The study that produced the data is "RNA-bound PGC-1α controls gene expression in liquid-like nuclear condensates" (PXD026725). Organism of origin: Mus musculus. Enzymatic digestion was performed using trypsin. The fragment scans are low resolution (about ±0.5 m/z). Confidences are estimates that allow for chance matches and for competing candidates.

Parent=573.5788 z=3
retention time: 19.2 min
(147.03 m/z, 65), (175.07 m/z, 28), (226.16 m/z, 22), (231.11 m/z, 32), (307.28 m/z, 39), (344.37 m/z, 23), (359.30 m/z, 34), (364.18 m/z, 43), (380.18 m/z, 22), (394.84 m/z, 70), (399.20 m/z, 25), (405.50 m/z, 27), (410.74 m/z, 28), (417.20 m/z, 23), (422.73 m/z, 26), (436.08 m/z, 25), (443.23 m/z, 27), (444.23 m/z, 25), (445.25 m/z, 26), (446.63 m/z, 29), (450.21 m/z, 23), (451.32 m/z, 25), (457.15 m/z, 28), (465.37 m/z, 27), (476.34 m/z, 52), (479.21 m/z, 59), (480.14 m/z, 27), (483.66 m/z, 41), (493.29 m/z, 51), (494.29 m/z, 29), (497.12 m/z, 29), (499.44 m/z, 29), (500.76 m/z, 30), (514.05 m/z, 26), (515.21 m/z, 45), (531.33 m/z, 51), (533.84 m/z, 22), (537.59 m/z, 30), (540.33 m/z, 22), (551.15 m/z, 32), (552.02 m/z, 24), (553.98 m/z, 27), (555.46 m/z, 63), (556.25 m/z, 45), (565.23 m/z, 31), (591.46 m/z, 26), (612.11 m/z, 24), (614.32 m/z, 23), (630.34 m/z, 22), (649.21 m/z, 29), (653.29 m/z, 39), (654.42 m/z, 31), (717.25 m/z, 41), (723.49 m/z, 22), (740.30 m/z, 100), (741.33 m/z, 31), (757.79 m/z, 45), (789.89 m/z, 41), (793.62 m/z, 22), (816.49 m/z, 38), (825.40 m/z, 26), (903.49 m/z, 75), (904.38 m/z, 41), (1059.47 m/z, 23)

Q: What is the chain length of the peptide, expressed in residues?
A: Its length is 15 residues.

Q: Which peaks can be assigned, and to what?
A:
mz,ion
307.28,y2
364.18,y3
493.29,y4
653.29,y5
740.30,y6
903.49,y7
1059.47,y9
612.11,y10^2
175.07,b2
359.30,b7^2
533.84,b10^2
443.23,y7-18^2
147.03,y1 or a2
816.49,b8 or y14^2
741.33,y6 13C
904.38,y7 13C

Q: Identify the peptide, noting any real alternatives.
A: {"SSGKHYGVYSC[Carbamidomethyl]EGC[Carbamidomethyl]K": 0.99}

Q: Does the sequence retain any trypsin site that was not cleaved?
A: It contains 1, located after K4.

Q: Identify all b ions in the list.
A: b2, b7 and b10.

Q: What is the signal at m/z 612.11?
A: Peak m/z 612.11 -> y10^2: the last 10 residues (YGVYSCEGCK), charge 2+.

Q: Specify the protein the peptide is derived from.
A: Retinoic acid receptor RXR-beta (Rxrb, P28704), residues 199 to 213 (not unique: other genes encoding it, 2).